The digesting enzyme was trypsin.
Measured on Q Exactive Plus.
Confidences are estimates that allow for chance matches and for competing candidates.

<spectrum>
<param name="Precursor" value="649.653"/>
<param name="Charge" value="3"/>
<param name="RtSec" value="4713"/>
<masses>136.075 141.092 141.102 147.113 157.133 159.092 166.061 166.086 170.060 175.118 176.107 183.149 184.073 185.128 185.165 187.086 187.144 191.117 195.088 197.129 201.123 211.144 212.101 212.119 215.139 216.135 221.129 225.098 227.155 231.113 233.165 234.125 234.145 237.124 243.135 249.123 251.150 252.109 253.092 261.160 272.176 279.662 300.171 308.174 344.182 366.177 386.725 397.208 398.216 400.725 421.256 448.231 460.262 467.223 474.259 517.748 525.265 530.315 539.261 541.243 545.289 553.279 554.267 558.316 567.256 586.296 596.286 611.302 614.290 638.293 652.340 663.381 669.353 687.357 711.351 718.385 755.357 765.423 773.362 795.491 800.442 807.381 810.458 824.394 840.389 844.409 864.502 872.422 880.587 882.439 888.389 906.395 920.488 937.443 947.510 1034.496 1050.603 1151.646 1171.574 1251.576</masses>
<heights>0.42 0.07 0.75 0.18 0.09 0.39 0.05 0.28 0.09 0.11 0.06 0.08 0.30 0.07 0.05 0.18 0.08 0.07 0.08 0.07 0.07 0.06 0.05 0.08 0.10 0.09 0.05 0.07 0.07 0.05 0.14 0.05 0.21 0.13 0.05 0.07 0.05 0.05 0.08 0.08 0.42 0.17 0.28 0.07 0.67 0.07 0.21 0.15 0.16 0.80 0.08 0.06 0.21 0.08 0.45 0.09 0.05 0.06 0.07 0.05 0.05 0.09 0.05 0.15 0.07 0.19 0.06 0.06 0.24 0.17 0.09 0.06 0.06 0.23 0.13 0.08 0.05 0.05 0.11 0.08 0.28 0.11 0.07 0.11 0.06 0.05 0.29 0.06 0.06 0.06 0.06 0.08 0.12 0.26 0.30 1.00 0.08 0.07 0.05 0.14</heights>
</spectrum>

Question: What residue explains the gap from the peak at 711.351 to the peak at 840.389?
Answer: They sit 129.038 apart, and that matches glutamate (E) (residue mass 129.043).

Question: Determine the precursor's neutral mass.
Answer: With 1.00728 as the proton mass, (m/z − 1.00728) × 3 = 1945.937 Da.

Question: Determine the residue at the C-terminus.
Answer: K = lysine.

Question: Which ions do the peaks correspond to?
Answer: 136.08 (immonium Y); 147.11 (y1); 159.09 (immonium W); 216.14 (y2-18); 234.15 (y2); 272.18 (a2); 300.17 (b2); 366.18 (internal LDH); 397.21 (y3); 448.23 (b7-18^2+); 467.22 (internal TLDH); 517.75 (y9^2+); 541.24 (internal PEGWA); 567.26 (internal PPEGW); 638.29 (internal PPEGWA); 711.35 (y6); 824.39 (y14^2+); 840.39 (y7); 937.44 (y8); 1034.50 (y9)

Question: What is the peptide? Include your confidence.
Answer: LWFTLDHPPEGWAYSK (almost certain)

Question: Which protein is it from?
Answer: Cytochrome b5 reductase 1 (CYB5R1, A0AC11C5X0), residues 239 to 254 (not unique: other genes encoding it, 1).

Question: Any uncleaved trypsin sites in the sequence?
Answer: Missed sites: 0.

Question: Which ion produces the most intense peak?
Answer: At m/z 1034.496 the ion is y9, which denotes the last 9 residues (PPEGWAYSK), charge 1+.

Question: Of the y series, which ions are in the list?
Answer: y1, y2, y3, y6, y7, y8, y9 and y14.